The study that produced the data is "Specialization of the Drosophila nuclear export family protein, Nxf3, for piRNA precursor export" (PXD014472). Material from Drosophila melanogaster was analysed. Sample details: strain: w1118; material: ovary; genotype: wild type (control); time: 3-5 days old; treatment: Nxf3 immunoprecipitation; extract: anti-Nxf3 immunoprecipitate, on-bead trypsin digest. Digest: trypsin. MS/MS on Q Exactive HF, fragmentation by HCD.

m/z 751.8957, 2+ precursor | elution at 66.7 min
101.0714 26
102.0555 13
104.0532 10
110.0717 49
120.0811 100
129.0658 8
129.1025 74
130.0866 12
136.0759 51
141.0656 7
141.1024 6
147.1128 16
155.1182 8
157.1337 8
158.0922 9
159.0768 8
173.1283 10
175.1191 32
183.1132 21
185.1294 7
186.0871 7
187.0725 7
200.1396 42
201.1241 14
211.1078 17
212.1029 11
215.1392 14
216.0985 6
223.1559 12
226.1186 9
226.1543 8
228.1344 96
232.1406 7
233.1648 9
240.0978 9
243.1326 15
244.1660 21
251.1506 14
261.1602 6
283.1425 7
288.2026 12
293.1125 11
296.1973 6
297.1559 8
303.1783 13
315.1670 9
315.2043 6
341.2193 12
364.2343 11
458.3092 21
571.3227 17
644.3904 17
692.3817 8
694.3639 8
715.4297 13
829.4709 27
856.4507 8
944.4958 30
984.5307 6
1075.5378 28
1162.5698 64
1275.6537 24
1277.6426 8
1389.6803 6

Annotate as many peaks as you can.
175.1191 y1, 288.2026 y2, 458.3092 y4, 644.3904 y5, 715.4297 y6, 829.4709 y7, 944.4958 y8, 1075.5378 y9, 1162.5698 y10, 1275.6537 y11, 228.1344 b2, 341.2193 b3, 158.0922 y1-NH3, 211.1078 b2-NH3, 200.1396 a2, 297.1559 internal NLS-H2O, 315.1670 internal NLS, 104.0532 imm(M)

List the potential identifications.
* INLSMDNAWGILR - 99%